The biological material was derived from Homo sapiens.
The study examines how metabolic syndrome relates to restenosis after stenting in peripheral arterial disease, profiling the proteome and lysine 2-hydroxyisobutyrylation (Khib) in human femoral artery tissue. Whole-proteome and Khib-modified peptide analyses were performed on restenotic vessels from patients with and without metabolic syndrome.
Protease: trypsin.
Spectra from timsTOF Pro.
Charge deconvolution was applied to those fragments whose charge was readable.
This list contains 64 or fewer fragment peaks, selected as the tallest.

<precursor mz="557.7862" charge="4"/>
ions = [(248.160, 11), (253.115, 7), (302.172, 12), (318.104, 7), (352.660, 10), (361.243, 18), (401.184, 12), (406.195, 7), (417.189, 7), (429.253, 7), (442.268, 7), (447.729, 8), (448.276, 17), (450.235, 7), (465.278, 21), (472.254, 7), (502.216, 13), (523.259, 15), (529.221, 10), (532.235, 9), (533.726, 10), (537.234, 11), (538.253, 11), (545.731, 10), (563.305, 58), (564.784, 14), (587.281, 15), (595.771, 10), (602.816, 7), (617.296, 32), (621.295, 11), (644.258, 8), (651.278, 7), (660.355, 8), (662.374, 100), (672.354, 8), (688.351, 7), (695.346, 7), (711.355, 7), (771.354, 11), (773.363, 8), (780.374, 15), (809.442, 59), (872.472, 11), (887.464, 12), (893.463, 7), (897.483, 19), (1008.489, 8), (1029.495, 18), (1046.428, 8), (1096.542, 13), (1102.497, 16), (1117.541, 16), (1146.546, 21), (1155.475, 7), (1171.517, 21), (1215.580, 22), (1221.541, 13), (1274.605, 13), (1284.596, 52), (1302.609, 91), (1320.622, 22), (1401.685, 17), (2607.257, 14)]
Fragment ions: 248.160: y2 +TK, 361.243: y3 +L, 448.276: y4 +S, 563.305: y5 +D, 662.374: y6 +V, 809.442: y7 +F, 1008.489: y18^2+, 523.259: b9^2+, 1146.546: b10 +T, 617.296: b11^2+ +S, 1320.622: b12 +S, 564.784: b10-H2O^2+, 1215.580: b11-H2O, 1302.609: b12-H2O, 1401.685: b13-H2O, 302.172: internal-SLT
Peptide call: LVSNHS(fo)LHETSSVFVDSLTK (unlikely) or LVS(fo)NHSLHETSSVFVDSLTK (unlikely) or (fo)-LVSNHSLHETSSVFVDSLTK (unlikely)